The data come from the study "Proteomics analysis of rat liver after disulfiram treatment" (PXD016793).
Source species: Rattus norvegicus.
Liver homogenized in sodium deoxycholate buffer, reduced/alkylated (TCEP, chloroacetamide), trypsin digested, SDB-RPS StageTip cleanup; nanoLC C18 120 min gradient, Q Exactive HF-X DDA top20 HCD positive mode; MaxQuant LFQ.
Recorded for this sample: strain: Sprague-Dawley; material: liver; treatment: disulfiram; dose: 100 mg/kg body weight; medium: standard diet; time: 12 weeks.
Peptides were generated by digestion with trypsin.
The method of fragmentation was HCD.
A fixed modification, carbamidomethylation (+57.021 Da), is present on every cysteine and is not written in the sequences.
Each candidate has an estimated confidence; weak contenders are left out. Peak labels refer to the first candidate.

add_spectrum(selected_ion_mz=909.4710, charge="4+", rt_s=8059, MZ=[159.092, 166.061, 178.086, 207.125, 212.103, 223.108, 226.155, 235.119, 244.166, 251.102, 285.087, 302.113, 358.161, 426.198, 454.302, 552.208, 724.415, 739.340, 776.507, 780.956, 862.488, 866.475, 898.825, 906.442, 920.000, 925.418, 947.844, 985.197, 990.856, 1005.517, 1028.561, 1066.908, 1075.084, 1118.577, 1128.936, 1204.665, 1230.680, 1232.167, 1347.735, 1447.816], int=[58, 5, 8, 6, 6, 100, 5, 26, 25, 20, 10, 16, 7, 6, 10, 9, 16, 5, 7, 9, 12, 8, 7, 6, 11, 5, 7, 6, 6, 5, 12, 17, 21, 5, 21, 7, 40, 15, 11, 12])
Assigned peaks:
imm W 159.092
internal-PH-CO 207.125
internal-PN 212.103
a2+ 223.108
y2-H2O+ 226.155
internal-PH 235.119
y2+ 244.166
b2+ 251.102
internal-WD 302.113
internal-DLE 358.161
internal-PNVD 426.198
y4+ 454.302
b4+ 552.208
y13++ 724.415
y7+ 776.507
y14++ 780.956
y15++ 862.488
y23+++ 866.475
y24+++ 898.825
y16++ 920.000
y25+++ 947.844
y26+++ 990.856
y27+++ 1028.561
y28+++ 1066.908
y19++ 1075.084
y29+++ 1128.936
y22++ 1230.680
y24++ 1347.735
y13+ 1447.816
Possible peptides: {"SYWDLEFPHPTLPNVDYIGGLQCRPPKPLPK": "99%"}
Elemental formula: C170H252N42O45S